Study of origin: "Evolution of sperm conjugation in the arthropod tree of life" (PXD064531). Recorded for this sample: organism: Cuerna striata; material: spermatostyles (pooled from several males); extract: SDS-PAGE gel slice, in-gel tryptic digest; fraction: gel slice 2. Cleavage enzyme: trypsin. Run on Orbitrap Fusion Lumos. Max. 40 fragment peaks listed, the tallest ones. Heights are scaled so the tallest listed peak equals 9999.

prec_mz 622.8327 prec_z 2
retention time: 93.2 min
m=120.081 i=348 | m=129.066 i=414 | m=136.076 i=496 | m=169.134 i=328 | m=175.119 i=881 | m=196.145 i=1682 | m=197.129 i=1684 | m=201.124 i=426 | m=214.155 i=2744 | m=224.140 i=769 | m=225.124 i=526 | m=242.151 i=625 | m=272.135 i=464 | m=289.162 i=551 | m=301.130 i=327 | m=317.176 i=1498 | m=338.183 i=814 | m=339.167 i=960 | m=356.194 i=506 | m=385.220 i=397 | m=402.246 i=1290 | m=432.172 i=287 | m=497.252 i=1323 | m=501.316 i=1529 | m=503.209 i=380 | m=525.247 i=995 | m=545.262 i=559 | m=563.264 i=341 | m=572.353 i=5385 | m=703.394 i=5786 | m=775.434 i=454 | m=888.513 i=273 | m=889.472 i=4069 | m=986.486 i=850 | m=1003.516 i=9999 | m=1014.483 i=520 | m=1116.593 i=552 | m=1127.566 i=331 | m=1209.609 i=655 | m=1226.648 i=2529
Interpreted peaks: y1 (175.119), a2 (214.155), b2-H2O (224.140), b2-NH3 (225.124), b2 (242.151), y2-NH3 (272.135), y2 (289.162), NW internal (301.130), b3-H2O (338.183), b3-NH3 (339.167), b3 (356.194), y3-NH3 (385.220), y3 (402.246), NWM internal (432.172), y4 (501.316), NWMA internal (503.209), b4-NH3 (525.247), y5 (572.353), y6 (703.394), y7 (889.472), y8-NH3 (986.486), y8 (1003.516), y9 (1116.593)
Best candidate: QINWMAVLNR (prob. 99%)
Mods: none
Elemental formula: C55H89N17O14S
Theoretical neutral mass: 1243.6496 Da
Precursor mass error: +1.0 ppm
Intensity explained: 75%
Cleavages seen: 9 of 9
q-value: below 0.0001
Neutral mass: 1243.651 Da
Order not shown by the fragments: none